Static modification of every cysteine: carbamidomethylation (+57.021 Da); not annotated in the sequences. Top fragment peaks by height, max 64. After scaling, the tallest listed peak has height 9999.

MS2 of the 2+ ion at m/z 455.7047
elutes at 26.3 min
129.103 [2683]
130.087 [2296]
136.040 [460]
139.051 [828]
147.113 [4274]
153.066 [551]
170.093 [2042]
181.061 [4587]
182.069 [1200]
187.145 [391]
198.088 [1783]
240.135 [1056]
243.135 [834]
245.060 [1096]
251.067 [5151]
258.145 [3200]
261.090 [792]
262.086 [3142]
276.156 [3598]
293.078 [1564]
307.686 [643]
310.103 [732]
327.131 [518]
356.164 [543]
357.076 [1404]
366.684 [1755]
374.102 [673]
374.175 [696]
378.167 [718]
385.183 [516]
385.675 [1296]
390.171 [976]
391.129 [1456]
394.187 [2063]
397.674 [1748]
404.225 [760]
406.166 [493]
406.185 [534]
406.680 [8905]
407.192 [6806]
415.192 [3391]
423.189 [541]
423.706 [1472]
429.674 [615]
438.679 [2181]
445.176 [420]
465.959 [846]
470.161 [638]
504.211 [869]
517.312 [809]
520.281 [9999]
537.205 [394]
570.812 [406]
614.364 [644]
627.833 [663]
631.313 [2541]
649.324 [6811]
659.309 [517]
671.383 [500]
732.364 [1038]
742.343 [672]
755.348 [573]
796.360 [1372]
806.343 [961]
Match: NM(ox)ELMEK
Confidence: firm, 99%
Modified residues: oxidation on M2
Chemical formula: C36H63N9O14S2
Mass error: +1.4 ppm
Explained intensity: 52%
From protein: ATPase PAAT (PAAT, Q9H8K7)
Observed mass: 909.395 Da
Assignments: 129.103 [y1-H2O+], 130.087 [y1-NH3+], 147.113 [y1+], 198.088 [b2-CH4SO+], 243.135 [internal-EL], 245.060 [b2-NH3+], 258.145 [y2-H2O+], 261.090 [internal-ME], 262.086 [b2+], 276.156 [y2+], 327.131 [b3-CH4SO+], 356.164 [internal-ELM-H2O], 374.102 [b3-NH3+], 374.175 [internal-ELM], 390.171 [y3-NH3+], 391.129 [b3+], 407.192 [y3+], 423.706 [precursor-CH4SO++], 504.211 [b4+], 520.281 [y4+], 631.313 [y5-H2O+], 649.324 [y5+], 732.364 [y6-CH4SO+], 796.360 [y6+]

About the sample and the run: Biological source: Homo sapiens. Digested with trypsin. The fragments were produced by HCD.